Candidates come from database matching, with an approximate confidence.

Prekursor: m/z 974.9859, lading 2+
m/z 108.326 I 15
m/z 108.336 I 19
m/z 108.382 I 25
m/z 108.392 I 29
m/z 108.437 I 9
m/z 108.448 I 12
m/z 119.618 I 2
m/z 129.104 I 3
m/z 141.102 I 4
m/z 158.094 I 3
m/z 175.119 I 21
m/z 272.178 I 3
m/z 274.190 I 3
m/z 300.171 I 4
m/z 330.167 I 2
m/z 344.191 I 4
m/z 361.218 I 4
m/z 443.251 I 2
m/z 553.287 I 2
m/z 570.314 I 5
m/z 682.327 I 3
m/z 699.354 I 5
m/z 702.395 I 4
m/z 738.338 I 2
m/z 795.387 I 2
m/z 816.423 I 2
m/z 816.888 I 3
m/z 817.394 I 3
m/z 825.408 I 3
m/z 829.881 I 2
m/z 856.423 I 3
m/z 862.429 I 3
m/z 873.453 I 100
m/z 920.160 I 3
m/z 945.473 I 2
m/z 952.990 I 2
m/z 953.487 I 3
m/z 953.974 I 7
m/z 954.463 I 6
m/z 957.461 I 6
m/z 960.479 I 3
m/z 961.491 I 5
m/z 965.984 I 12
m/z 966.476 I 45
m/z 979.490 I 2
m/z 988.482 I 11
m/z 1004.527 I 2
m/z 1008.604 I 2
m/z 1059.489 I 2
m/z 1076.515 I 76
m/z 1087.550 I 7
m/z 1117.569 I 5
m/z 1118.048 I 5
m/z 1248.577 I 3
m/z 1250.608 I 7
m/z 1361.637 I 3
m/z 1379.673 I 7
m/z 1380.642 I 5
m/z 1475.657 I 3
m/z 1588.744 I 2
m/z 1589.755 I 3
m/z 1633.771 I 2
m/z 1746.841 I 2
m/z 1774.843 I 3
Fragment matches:
y1	175.119
y2	274.190
y3	361.218
y7	702.395
y8	816.423
y9	873.453
y10	988.482
y11	1087.550
y12	1250.608
y13	1379.673
y15++	825.408
b2	300.171
b4	570.314
b5	699.354
b6	862.429
b7	961.491
b8	1076.515
b12	1361.637
b13	1475.657
b13++	738.338
b14	1588.744
b16	1774.843
y1-NH3	158.094
y3-NH3	344.191
y9-NH3	856.423
y15-NH3++	816.888
b4-NH3	553.287
b5-NH3	682.327
b8-NH3	1059.489
b15-NH3++	829.881
a2	272.178
precursor-H2O++	965.984
precursor-NH3++	966.476
y15-NH3++ iso1	817.394
b14 iso1	1589.755
Interpretation: LWNREYVDGNGGNISVR
Probability: 0.99
Molecular formula: C84H129N27O27
Calculated mass: 1947.9551 Da
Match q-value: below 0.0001
Source protein: Class II aldolase/adducin family protein (Amuc_1829, B2UN36)
Residues: 52-68
Protein's organism: Akkermansia muciniphila

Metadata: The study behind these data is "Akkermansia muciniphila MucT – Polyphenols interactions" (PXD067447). The origin of the sample is Akkermansia muciniphila ATCC BAA-835. The protein sample was treated with trypsin for digestion. Instrument and fragmentation method: Orbitrap Exploris 480, HCD.